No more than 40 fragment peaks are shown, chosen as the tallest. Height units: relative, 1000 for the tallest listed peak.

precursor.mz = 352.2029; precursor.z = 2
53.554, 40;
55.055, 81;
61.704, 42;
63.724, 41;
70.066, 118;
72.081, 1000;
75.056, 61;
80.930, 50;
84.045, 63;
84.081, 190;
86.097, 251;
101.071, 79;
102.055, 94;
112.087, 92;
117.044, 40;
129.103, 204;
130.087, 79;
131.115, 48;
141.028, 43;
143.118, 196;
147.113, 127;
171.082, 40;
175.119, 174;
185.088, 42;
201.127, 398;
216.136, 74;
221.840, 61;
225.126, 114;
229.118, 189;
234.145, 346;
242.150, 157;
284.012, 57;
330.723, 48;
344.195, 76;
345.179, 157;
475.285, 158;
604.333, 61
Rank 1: unknown
Observed mass: 702.391 Da

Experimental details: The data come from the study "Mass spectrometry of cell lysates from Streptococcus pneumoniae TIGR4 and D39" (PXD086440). The study covers Streptococcus pneumoniae TIGR4 and Streptococcus pneumoniae D39. The protease used was trypsin. The fragmentation method was HCD, and the measurements were made on Q Exactive HF.